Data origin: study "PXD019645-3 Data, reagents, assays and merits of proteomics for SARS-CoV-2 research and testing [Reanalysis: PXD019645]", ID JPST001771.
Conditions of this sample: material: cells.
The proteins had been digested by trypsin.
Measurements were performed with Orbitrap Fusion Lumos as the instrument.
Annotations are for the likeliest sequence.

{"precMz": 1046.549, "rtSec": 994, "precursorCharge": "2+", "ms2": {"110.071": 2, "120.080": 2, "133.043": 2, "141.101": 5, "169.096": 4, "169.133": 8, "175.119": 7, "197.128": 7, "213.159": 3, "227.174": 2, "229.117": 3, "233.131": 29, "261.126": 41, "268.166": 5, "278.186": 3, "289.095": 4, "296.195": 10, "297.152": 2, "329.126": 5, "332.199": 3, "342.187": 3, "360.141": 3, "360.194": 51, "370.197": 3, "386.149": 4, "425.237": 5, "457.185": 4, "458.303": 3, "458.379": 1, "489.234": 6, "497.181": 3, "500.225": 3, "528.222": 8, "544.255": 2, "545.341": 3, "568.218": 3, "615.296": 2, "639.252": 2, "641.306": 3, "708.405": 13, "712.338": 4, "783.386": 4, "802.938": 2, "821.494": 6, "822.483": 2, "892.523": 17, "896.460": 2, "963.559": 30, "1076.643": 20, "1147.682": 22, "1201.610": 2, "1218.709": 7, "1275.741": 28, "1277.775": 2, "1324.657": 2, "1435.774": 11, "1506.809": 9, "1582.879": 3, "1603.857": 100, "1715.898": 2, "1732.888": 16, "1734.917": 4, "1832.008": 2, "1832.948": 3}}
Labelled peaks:
  133.043 immonium C(cam)
  141.101 int(PA-CO)
  169.096 int(PA)
  175.119 y1
  197.128 b2-CH4SO
  213.159 int(LV)
  227.174 int(LL)
  229.117 int(VE)
  233.131 a2
  261.126 b2
  289.095 int(AC(cam)G)
  296.195 b3-CH4SO
  329.126 int(PAC(cam))
  332.199 a3
  342.187 b3-H2O
  360.194 b3
  386.149 int(PAC(cam)G)
  425.237 b4-CH4SO
  457.185 int(PAC(cam)GA)
  458.303 y4
  489.234 b4
  528.222 int(PAC(cam)GAA)
  545.341 y5
  708.405 y6
  821.494 y7
  892.523 y8
  963.559 y9
  1076.643 y10
  1147.682 y11
  1218.709 y12
  1275.741 y13
  1435.774 y14
  1506.809 y15
  1603.857 y16
  1715.898 y17-NH3
  1732.888 y17
Candidate: M(ox)LVEPAC(cam)GAALAAIYSGLLR - very strong
Modifications: oxidation on M1 and carbamidomethylation on C7
Matched intensity: 86%
Order not fixed by the main ion series: M1-L2, G17-L19